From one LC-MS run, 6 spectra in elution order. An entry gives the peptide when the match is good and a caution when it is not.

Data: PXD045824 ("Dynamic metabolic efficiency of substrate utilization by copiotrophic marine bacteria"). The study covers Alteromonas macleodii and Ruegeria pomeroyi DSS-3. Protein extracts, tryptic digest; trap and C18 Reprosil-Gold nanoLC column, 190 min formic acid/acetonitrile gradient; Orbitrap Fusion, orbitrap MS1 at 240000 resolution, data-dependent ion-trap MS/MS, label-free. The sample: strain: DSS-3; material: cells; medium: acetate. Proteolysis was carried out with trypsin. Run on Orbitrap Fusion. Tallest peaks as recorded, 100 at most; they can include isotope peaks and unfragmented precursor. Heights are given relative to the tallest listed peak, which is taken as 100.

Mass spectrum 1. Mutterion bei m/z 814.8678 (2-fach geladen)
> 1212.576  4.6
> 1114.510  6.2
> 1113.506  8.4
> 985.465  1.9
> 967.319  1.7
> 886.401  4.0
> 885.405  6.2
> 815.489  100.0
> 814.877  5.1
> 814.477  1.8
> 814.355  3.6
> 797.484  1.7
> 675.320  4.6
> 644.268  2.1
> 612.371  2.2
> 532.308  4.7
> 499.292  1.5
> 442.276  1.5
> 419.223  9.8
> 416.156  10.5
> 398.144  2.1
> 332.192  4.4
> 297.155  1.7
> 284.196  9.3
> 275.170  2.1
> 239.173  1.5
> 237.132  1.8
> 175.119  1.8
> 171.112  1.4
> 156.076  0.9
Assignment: YDHVEVAC(+57.02)HEVNR picked at isotope +1, confident, 99%
Modified residues: carbamidomethylation on C8; Calculated mass: 1626.7209 Da; Matched intensity: 26%; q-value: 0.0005; Protein match: Oligopeptide/dipeptide ABC transporter, ATP-binding protein (SPO3777, Q5LLY8); Taxon: Ruegeria pomeroyi
Fragment annotation: y1+ (175.119) | y7+ (885.405) | y9+ (1113.506) | y10+ (1212.576) | y11++ (675.320) | b3+ (416.156) | b5+ (644.268) | b3-H2O+ (398.144) | VA internal (171.112) | HV internal (237.132) | y7+ 13C (886.401) | y9+ 13C (1114.510)

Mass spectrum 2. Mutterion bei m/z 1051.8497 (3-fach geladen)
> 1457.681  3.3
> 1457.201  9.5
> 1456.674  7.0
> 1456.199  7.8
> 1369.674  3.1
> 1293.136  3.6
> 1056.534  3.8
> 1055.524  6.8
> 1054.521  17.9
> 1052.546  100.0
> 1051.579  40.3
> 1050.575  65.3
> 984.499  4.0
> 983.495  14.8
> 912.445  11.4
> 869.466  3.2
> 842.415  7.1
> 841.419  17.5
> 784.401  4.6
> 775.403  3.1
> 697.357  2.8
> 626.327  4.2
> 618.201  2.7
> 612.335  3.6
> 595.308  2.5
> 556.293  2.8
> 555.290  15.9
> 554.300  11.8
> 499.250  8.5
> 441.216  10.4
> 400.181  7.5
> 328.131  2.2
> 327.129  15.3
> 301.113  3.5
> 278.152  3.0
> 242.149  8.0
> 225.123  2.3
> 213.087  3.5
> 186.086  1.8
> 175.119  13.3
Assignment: IQPDNPGGTPADHQGLSVNTVAAAGSAAPPADR picked at isotope +1, probable, 85%; something unlisted, unlikely, 15%
Modified residues: none; Calculated mass: 3151.5283 Da; Matched intensity: 40%; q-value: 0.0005; Protein match: SPOR domain-containing protein (SPO2503, Q5LQI7); Taxon: Ruegeria pomeroyi
Fragment annotation: y1+ (175.119) | y5+ (555.290) | y5++ (278.152) | y6+ (626.327) | y7+ (697.357) | y8+ (784.401) | y9+ (841.419) | y10+ (912.445) | y11+ (983.495) | y12+ (1054.521) | y28++ (1293.136) | y31++ (1456.199) | b2+ (242.149) | y4-NH3+ (441.216) | b2-NH3+ (225.123) | QG internal (186.086) | PD internal (213.087) | PDN internal (327.129) | PDN internal 13C (328.131) | y5+ 13C (556.293) | y9+ 13C (842.415) | y11+ 13C (984.499) | y12+ 13C (1055.524) | y12+ 13C2 (1056.534)

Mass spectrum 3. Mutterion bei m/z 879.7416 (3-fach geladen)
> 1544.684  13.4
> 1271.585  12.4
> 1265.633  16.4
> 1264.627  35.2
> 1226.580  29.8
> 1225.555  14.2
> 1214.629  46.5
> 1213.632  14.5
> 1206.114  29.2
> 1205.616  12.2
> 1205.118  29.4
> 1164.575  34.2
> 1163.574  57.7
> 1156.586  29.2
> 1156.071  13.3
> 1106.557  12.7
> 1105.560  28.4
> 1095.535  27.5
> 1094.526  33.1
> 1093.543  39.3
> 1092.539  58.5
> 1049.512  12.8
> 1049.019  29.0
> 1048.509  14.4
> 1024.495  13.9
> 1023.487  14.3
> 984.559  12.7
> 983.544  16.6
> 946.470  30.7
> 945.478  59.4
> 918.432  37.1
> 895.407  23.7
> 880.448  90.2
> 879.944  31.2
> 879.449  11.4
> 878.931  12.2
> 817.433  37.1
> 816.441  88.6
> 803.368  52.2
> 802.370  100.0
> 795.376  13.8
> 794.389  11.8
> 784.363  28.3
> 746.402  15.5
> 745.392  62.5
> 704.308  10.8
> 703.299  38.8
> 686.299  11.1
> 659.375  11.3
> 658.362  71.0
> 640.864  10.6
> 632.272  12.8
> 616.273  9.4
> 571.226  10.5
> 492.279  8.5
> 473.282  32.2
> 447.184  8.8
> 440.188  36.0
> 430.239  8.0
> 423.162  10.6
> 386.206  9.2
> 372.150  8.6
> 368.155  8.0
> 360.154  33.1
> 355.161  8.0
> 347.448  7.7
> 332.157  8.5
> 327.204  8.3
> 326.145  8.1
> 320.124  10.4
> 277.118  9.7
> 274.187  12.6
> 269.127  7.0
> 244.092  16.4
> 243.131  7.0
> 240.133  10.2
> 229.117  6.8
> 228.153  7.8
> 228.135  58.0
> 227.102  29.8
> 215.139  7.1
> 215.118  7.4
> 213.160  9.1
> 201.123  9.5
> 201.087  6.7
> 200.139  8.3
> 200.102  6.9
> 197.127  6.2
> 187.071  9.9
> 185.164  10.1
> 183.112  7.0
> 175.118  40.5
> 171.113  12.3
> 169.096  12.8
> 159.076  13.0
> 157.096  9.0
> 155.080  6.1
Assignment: SPFDGGAAVPGN(+0.98)GNMTAFEASGQAQVR, likely, 65%; SPFDGGAAVPGNGNMTAFEASGQAQVR picked at isotope +1, unlikely, 20%
Protein match: VOC domain-containing protein (SPO2373, Q5LQW0); Taxon: Ruegeria pomeroyi
Fragment annotation, taking the likeliest candidate: y1+ (175.118) | y2+ (274.187) | y4+ (473.282) | y6+ (658.362) | y7+ (745.392) | y8+ (816.441) | y9+ (945.478) | y10+ (1092.539) | y11+ (1163.574) | y12+ (1264.627) | b3+ (332.157) | b4+ (447.184) | b7+ (632.272) | b8+ (703.299) | b9+ (802.370) | b9-H2O+ (784.363) | a2+ (157.096) | PG internal (155.080) | AS internal (159.076) | AV internal (171.113) | VP internal (197.127) | QA internal (200.102) | QV-CO internal (200.139) | EA internal (201.087) | QV internal (228.135) | FE internal (277.118) | FDG internal (320.124) | PFD internal (360.154) | b8+ 13C (704.308) | y7+ 13C (746.402) | b9+ 13C (803.368) | y10+ 13C (1093.543) | y11+ 13C (1164.575) | y12+ 13C (1265.633)

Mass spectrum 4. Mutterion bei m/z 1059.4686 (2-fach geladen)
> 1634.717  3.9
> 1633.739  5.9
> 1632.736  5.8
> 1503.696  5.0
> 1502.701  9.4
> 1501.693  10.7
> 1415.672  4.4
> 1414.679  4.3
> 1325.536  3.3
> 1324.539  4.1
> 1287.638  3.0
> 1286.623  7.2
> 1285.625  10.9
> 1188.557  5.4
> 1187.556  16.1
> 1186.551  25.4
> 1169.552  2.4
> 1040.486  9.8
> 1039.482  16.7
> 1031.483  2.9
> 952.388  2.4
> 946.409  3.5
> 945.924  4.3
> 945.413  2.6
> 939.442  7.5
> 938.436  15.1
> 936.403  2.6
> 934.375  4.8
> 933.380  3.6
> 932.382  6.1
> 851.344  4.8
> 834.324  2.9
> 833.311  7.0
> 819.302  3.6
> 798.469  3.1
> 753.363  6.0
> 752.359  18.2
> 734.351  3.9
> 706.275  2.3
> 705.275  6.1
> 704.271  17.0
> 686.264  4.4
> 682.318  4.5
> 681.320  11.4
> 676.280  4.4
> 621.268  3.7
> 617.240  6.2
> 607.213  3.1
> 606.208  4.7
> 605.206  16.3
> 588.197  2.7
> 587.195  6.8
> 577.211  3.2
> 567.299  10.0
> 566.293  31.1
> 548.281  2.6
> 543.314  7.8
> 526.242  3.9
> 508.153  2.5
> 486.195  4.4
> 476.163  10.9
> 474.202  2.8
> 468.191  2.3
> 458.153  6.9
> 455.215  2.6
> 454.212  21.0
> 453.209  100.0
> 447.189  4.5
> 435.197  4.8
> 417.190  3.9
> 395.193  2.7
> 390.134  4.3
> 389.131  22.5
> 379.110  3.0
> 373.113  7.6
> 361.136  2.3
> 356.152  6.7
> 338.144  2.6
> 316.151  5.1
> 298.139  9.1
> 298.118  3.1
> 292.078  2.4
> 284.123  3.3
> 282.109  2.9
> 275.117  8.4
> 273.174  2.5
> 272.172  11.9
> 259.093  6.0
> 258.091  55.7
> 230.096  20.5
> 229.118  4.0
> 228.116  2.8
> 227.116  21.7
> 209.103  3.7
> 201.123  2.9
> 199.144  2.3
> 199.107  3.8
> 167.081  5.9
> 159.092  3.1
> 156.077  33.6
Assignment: LDPC(+57.02)MSEVFTWADLPEAH, confident, 99%
Modified residues: carbamidomethylation on C4; Calculated mass: 2116.9234 Da; Matched intensity: 81%; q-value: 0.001; Protein match: Crotonyl-CoA reductase (ccrA, Q5LXF6); Taxon: Ruegeria pomeroyi
Fragment annotation: y1+ (156.077) | y2+ (227.116) | y3+ (356.152) | y4+ (453.209) | y5+ (566.293) | y6+ (681.320) | y7+ (752.359) | y8+ (938.436) | y9+ (1039.482) | y10+ (1186.551) | y11+ (1285.625) | y13+ (1501.693) | y14+ (1632.736) | y16++ (945.413) | b2+ (229.118) | b5+ (617.240) | b6+ (704.271) | b7+ (833.311) | b8+ (932.382) | y2-H2O+ (209.103) | y3-H2O+ (338.144) | y4-H2O+ (435.197) | y5-H2O+ (548.281) | y7-H2O+ (734.351) | y16-H2O++ (936.403) | b4-H2O+ (468.191) | b6-H2O+ (686.264) | a2+ (201.123) | a6+ (676.280) | PC(+57.02)-CO internal (230.096) | PC(+57.02) internal (258.091) | C(+57.02)M internal (292.078) | PEA internal (298.139) | SEV internal (316.151) | C(+57.02)MS internal (379.110) | PC(+57.02)M internal (389.131) | MSEV internal (447.189) | DLPE internal (455.215) | PC(+57.02)MS internal (476.163) | C(+57.02)MSE internal (508.153) | PC(+57.02)MSE internal (605.206) | imm(W) (159.092) | PC(+57.02) internal 13C (259.093) | PC(+57.02)M internal 13C (390.134) | y4+ 13C (454.212) | y5+ 13C (567.299) | PC(+57.02)MSE internal 13C (606.208) | PC(+57.02)MSE internal 13C2 (607.213) | y6+ 13C (682.318) | b6+ 13C (705.275) | b6+ 13C2 (706.275) | y7+ 13C (753.363) | b8+ 13C (933.380) | y8+ 13C (939.442) | y9+ 13C (1040.486) | y10+ 13C (1187.556) | y10+ 13C2 (1188.557) | y11+ 13C (1286.623) | y13+ 13C (1502.701) | y13+ 13C2 (1503.696) | y14+ 13C (1633.739)

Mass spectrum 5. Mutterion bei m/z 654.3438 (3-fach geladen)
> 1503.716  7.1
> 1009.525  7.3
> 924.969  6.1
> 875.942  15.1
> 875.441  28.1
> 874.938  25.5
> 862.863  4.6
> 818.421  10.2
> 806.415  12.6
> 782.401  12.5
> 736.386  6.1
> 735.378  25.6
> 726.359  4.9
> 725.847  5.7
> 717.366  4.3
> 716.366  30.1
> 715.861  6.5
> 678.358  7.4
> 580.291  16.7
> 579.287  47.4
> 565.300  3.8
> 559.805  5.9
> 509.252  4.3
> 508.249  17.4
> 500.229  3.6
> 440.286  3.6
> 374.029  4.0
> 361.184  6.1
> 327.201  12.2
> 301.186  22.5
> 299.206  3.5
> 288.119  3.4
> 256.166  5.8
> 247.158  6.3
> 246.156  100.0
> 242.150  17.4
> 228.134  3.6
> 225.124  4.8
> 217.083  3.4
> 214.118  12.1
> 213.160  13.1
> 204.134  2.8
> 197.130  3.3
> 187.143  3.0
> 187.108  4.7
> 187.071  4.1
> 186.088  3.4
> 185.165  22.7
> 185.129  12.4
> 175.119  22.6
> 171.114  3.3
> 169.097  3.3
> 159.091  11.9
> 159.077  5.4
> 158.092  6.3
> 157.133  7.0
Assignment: LVNALEIFSHVANLGDAR with a sodium ion in place of a proton (+21.982 Da) (unlocalised), probable, 90%
Protein match: O-acetylhomoserine aminocarboxypropyltransferase (SPO1431, Q5LTI3); Taxon: Ruegeria pomeroyi
Fragment annotation: y1+ (175.119) | y2+ (246.156) | y3+ (361.184) | y7+ (716.366) | y13++ (725.847) | y14++ (782.401) | y16++ (874.938) | b2+ (213.160) | b3+ (327.201) | b9+ (1009.525) | b13++ (715.861) | y1-NH3+ (158.092) | a2+ (185.165) | a3+ (299.206) | AL-CO internal (157.133) | DA-CO internal (159.077) | VA internal (171.114) | AL internal (185.129) | NA internal (186.088) | DA internal (187.071) | VN internal (214.118) | NL internal (228.134) | y2+ 13C (247.158) | y7+ 13C (717.366) | y16++ 13C (875.441) | y16++ 13C2 (875.942)

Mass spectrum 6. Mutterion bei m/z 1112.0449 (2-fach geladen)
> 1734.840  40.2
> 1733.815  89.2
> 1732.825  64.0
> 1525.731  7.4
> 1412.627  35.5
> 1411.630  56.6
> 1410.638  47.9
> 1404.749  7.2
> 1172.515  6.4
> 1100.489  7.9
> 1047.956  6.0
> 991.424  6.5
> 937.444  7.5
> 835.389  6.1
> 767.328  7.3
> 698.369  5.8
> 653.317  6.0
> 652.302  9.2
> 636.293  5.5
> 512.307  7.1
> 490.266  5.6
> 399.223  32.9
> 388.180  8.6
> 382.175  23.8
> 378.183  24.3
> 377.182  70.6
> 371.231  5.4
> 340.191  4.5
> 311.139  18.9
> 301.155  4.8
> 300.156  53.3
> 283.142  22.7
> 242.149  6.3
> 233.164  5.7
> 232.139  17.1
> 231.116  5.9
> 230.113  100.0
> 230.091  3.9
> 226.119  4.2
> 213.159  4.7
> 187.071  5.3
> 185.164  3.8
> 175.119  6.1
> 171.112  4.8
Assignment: GELVIADIPMAAEQFSELC(+57.02)K picked at isotope +2, likely, 75%; something unlisted, unlikely, 25%
Fragment annotation: y5+ (636.293) | y12+ (1410.638) | b2+ (187.071) | b3+ (300.156) | b4+ (399.223) | b5+ (512.307) | b7+ (698.369) | a4+ (371.231) | y12+ 13C (1411.630) | y12+ 13C2 (1412.627)